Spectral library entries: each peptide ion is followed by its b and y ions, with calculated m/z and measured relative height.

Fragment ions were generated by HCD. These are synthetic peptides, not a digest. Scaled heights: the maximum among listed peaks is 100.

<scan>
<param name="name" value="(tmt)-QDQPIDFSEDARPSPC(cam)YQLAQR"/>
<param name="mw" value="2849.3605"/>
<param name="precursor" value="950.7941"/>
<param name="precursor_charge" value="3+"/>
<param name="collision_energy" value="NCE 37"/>
<mass_to_charge>120.0811 175.1190 303.1775 358.2288 374.2146 473.2557 487.2987 518.2557 601.3143 610.2980 615.3573 688.3486 698.3671 723.8672 778.4206 781.3806 811.4511 816.3968 889.4180 908.4391 926.4781 938.4512 962.9521 1020.4656 1035.5040 1036.9808 1073.5465 1118.5126 1122.5360 1125.5341 1182.5419 1189.5634 1219.5889 1239.0839 1247.0768 1274.6024 1289.6211 1338.6317 1404.6481 1446.7271 1475.6852</mass_to_charge>
<i>4.0 25.0 3.0 18.0 5.0 58.0 5.0 8.0 43.0 3.0 3.0 4.0 5.0 100.0 4.0 8.0 10.0 7.0 2.0 4.0 30.0 2.0 38.0 4.0 14.0 3.0 6.0 4.0 5.0 12.0 7.0 8.0 44.0 3.0 5.0 2.0 2.0 4.0 12.0 3.0 2.0</i>
<annotation>"immonium F" "y1" "y2" "b1" "y3" "b2" "y4" "y8²⁺" "b3" "y10²⁺" "y5" "y11²⁺" "b4" "y12²⁺" "y6" "y13²⁺" "b5" "b12²⁺" "y15²⁺" "b14²⁺" "b6" "y7" "y16²⁺" "y17²⁺" "y8" "b16²⁺" "b7" "b17²⁺" "y9" "y19²⁺" "b18²⁺" "y20²⁺" "y10" "b19²⁺" "y21²⁺" "b20²⁺" "b9" "b21²⁺" "b10" "y12" "b11"</annotation>
</scan>

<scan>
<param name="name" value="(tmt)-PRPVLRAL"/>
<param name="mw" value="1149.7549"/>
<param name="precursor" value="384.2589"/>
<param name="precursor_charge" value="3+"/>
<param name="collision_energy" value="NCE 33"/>
<mass_to_charge>132.1019 203.1390 242.1657 290.6920 334.7263 340.2263 359.2401 396.7683 412.7769 472.3242 483.3241 510.3374 571.3926 668.4454 679.4453 792.5293</mass_to_charge>
<i>26.2 11.5 100.0 1.6 18.0 26.2 29.5 21.3 1.6 78.7 4.9 1.6 36.1 83.6 1.6 1.6</i>
<annotation>"y1" "y2" "b2²⁺" "b3²⁺" "y6²⁺" "b4²⁺" "y3" "b5²⁺" "y7²⁺" "y4" "b2" "b7²⁺" "y5" "y6" "b4" "b5"</annotation>
</scan>

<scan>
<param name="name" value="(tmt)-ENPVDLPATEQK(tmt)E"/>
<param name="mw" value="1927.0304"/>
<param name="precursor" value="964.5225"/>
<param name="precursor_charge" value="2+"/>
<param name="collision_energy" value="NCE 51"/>
<mass_to_charge>359.2128 473.2557 505.3183 570.3085 633.3769 669.3769 762.4195 784.4039 785.4197 863.4672 897.4879</mass_to_charge>
<i>100.0 65.0 10.0 19.0 4.0 5.0 2.0 25.0 10.0 1.0 1.0</i>
<annotation>"b1" "b2" "y2" "b3" "y3" "b4" "y4" "b5" "y12²⁺" "y5" "b6"</annotation>
</scan>

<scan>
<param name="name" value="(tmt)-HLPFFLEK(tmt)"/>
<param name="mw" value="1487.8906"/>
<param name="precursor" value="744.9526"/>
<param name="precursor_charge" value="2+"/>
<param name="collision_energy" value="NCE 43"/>
<mass_to_charge>367.2291 376.2757 480.3132 505.3183 618.4024 724.4344 765.4708 871.5027 912.5392 1009.5920 1122.6760</mass_to_charge>
<i>100.0 29.0 25.0 14.0 11.0 2.0 9.0 1.0 4.0 17.0 3.0</i>
<annotation>"b1" "y1" "b2" "y2" "y3" "b4" "y4" "b5" "y5" "y6" "y7"</annotation>
</scan>

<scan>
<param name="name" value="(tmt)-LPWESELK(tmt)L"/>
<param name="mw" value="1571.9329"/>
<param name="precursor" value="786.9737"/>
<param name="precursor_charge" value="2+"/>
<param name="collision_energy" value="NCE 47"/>
<mass_to_charge>343.2543 440.3070 489.3598 602.4438 626.3864 731.4865 755.4290 818.5185 842.4610 947.5611 971.5035 1133.6404 1230.6931</mass_to_charge>
<i>100.0 8.0 37.0 15.0 3.0 6.0 4.0 11.0 2.0 6.0 3.0 2.0 4.0</i>
<annotation>"b1" "b2" "y2" "y3" "b3" "y4" "b4" "y5" "b5" "y6" "b6" "y7" "y8"</annotation>
</scan>

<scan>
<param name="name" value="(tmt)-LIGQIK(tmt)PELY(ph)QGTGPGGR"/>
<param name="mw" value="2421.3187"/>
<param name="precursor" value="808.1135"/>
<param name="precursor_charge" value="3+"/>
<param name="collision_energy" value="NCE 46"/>
<mass_to_charge>175.1190 232.1404 289.1619 343.2543 386.2146 443.2361 456.3383 513.3598 544.2838 556.3838 601.3052 641.4184 669.4315 725.9735 729.3638 754.5024 972.3935 1085.4775 1311.5729</mass_to_charge>
<i>29.0 8.0 3.0 100.0 25.0 26.0 29.0 24.0 8.0 17.0 12.0 41.0 12.0 4.0 4.0 13.0 1.0 2.0 5.0</i>
<annotation>"y1" "y2" "y3" "b1" "y4" "y5" "b2" "b3" "y6" "b6²⁺" "y7" "b4" "b8²⁺" "b9²⁺" "y8" "b5" "y9" "y10" "y12"</annotation>
</scan>

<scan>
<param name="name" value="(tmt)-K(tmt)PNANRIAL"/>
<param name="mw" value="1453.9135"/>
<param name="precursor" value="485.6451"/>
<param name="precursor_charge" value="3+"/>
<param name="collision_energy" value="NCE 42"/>
<mass_to_charge>132.1019 203.1390 294.2177 342.7441 399.7655 435.2841 472.3242 492.3055 570.3561 586.3671 587.4281 657.4042 771.4471 868.4999</mass_to_charge>
<i>22.0 12.0 61.0 3.0 37.0 33.0 7.0 47.0 7.0 7.0 16.0 13.0 18.0 100.0</i>
<annotation>"y1" "y2" "b1²⁺" "b2²⁺" "b3²⁺" "b4²⁺" "y4" "b5²⁺" "b6²⁺" "y5" "b1" "y6" "y7" "y8"</annotation>
</scan>

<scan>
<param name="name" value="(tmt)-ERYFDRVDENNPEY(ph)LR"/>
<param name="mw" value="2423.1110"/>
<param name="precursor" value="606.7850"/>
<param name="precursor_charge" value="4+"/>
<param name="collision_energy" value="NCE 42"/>
<mass_to_charge>175.1190 258.1606 288.2030 339.6923 359.2128 366.1961 379.1677 413.2265 437.5612 470.7399 480.5754 515.3139 518.5897 531.2327 548.7905 556.6040 588.9550 598.3247 631.9691 655.8382 660.2753 678.3773 720.3595 757.3280 777.3809 834.4024 871.3710 940.4726 985.4139</mass_to_charge>
<i>70.0 20.0 17.0 3.0 12.0 18.0 40.0 7.0 100.0 43.0 11.0 4.0 28.0 61.0 6.0 34.0 5.0 9.0 4.0 24.0 41.0 5.0 6.0 71.0 23.0 20.0 4.0 10.0 2.0</i>
<annotation>"y1" "b2²⁺" "y2" "b3²⁺" "b1" "b6³⁺" "y5²⁺" "b4²⁺" "b8³⁺" "b5²⁺" "b9³⁺" "b2" "b10³⁺" "y3" "b6²⁺" "b11³⁺" "b12³⁺" "b7²⁺" "b13³⁺" "b8²⁺" "y4" "b3" "b9²⁺" "y5" "b10²⁺" "b11²⁺" "y6" "b5" "y7"</annotation>
</scan>

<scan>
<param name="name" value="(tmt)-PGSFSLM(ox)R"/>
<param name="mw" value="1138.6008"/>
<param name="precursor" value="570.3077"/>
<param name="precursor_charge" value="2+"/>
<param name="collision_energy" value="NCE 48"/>
<mass_to_charge>175.1190 327.2230 384.2444 435.2384 471.2765 618.3448 705.3769 818.4610</mass_to_charge>
<i>100.0 3.0 19.0 4.0 56.0 55.0 63.0 8.0</i>
<annotation>"y1" "b1" "b2" "y3" "b3" "b4" "b5" "b6"</annotation>
</scan>

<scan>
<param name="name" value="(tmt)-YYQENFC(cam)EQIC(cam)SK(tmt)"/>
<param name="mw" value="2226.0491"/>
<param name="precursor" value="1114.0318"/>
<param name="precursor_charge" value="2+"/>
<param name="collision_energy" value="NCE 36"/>
<mass_to_charge>376.2757 393.2336 463.3078 556.2969 623.3384 684.3555 736.4225 813.3980 864.4811 927.4410 993.5236 1074.5094 1153.5543 1234.5400 1300.6227 1363.5826 1414.6656 1491.6412 1543.7083 1604.7252 1671.7668 1834.8301</mass_to_charge>
<i>49.0 100.0 51.0 49.0 92.0 51.0 43.0 57.0 25.0 55.0 9.0 26.0 34.0 21.0 22.0 13.0 24.0 32.0 23.0 13.0 8.0 20.0</i>
<annotation>"y1" "b1" "y2" "b2" "y3" "b3" "y4" "b4" "y5" "b5" "y6" "b6" "y7" "b7" "y8" "b8" "y9" "b9" "y10" "b10" "y11" "y12"</annotation>
</scan>

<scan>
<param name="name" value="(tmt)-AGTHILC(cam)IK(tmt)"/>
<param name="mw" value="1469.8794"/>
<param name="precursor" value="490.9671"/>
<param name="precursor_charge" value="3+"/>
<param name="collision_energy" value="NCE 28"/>
<mass_to_charge>298.6713 325.1989 355.2133 376.2757 381.7409 411.7554 438.2829 459.2765 489.3598 491.7707 506.8124 548.3127 596.3354 649.3904 709.4194 762.4745 822.5035 875.5586</mass_to_charge>
<i>100.0 8.0 76.0 34.0 7.0 33.0 2.0 9.0 36.0 32.0 2.0 4.0 60.0 68.0 8.0 50.0 1.0 4.0</i>
<annotation>"b4²⁺" "y3²⁺" "b5²⁺" "y1" "y4²⁺" "b6²⁺" "y5²⁺" "b3" "y2" "b7²⁺" "y6²⁺" "b8²⁺" "b4" "y3" "b5" "y4" "b6" "y5"</annotation>
</scan>

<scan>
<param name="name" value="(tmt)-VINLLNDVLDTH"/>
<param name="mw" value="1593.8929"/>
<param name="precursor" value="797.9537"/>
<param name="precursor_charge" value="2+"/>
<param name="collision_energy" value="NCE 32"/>
<mass_to_charge>156.0768 257.1244 329.2386 372.1514 442.3227 485.2354 556.3656 584.3038 669.4497 782.5338 813.3737 896.5767 1011.6036 1110.6720 1223.7561 1338.7831 1439.8307</mass_to_charge>
<i>100.0 71.4 16.9 32.5 10.4 24.7 16.9 10.4 29.9 28.6 7.8 10.4 64.9 39.0 20.8 64.9 22.1</i>
<annotation>"y1" "y2" "b1" "y3" "b2" "y4" "b3" "y5" "b4" "b5" "y7" "b6" "b7" "b8" "b9" "b10" "b11"</annotation>
</scan>

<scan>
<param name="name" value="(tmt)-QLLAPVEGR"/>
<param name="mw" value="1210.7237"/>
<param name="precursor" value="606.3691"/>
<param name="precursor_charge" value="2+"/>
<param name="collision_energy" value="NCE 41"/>
<mass_to_charge>175.1190 232.1404 358.2288 361.1830 460.2514 471.3128 557.3042 584.3969 628.3413 655.4340 741.4254 752.4868 851.5552 854.5094 980.5978</mass_to_charge>
<i>42.0 100.0 100.0 8.0 3.0 83.0 34.0 74.0 24.0 83.0 21.0 3.0 5.0 22.0 2.0</i>
<annotation>"y1" "y2" "b1" "y3" "y4" "b2" "y5" "b3" "y6" "b4" "y7" "b5" "b6" "y8" "b7"</annotation>
</scan>

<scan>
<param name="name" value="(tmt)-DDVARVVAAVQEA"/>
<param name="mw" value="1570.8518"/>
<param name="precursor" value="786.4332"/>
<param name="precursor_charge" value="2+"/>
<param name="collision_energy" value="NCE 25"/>
<mass_to_charge>345.1971 347.1561 460.2241 492.7874 528.3060 563.8245 613.3588 677.3880 687.3672 741.9093 786.4307 984.5676 1055.6046 1112.6422 1126.6418 1227.6692</mass_to_charge>
<i>0.1 0.2 0.4 0.1 0.2 0.1 0.4 0.8 0.2 1.3 100.0 0.1 0.1 0.2 0.1 0.1</i>
<annotation>"b1" "y3" "b2" "b7²⁺" "b8²⁺" "b9²⁺" "b10²⁺" "b11²⁺" "y7" "b12²⁺" "b5" "b7" "b8" "y11" "b9" "y12"</annotation>
</scan>